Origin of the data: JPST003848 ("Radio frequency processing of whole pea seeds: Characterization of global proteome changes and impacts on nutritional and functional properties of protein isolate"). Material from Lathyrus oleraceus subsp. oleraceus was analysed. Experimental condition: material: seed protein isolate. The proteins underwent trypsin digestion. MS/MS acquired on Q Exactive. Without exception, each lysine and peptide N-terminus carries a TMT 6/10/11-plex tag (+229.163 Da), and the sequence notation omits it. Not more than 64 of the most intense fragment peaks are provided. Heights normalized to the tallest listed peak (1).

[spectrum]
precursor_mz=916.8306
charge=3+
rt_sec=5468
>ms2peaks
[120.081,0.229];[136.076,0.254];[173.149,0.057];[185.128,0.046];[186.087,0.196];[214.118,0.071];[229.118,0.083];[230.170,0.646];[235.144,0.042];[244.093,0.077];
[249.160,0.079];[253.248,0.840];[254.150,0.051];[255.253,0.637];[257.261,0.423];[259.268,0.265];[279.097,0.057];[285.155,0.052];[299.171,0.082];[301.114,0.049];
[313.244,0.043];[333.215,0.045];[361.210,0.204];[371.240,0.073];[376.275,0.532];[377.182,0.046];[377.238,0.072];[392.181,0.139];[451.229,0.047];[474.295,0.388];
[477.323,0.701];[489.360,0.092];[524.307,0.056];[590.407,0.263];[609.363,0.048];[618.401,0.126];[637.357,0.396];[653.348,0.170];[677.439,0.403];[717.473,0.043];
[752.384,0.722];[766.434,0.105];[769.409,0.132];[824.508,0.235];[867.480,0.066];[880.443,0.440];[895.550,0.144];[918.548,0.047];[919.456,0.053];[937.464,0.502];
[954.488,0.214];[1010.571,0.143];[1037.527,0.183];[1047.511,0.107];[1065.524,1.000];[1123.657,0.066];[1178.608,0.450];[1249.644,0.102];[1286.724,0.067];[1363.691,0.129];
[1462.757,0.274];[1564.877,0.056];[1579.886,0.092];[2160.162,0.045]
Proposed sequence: MLYDQGQLANVYLDAFSITK
Posterior probability: 0.99
Formula: C120[13C]8H200N26[15N]2O36S | Error: +3.3 ppm | From protein: Spermatogenesis-associated protein 20-like TRX domain-containing protein (KIW84_031038, A0A9D4XUR5) | Protein positions: 326-345 | Protein's organism: Pisum sativum | Stretches of unproven order: none
Assignments:
| m/z | ion |
|---|---|
| 376.28 | y1 |
| 477.32 | y2 |
| 590.41 | y3 |
| 677.44 | y4 |
| 824.51 | y5 |
| 895.55 | y6 |
| 1010.57 | y7 |
| 1123.66 | y8 |
| 1286.72 | y9 |
| 361.21 | b1 |
| 474.30 | b2 |
| 637.36 | b3 |
| 752.38 | b4 |
| 880.44 | b5 |
| 937.46 | b6 |
| 1065.52 | b7 |
| 1178.61 | b8 |
| 1249.64 | b9 |
| 1363.69 | b10 |
| 1462.76 | b11 |
| 919.46 | b6-H2O |
| 1047.51 | b7-H2O |
| 333.22 | a1 |
| 609.36 | a3 |
| 1037.53 | a7 |
| 185.13 | internal-LA |
| 186.09 | internal-QG |
| 214.12 | internal-NV |
| 229.12 | internal-LD |
| 244.09 | internal-DQ |
| 279.10 | internal-YD |
| 285.16 | internal-ANV |
| 299.17 | internal-GQL |
| 301.11 | internal-DQG |
| 377.18 | internal-NVY |
| 392.18 | internal-LYD |
| 120.08 | imm. F |
| 136.08 | imm. Y |
| 230.17 | tag ion |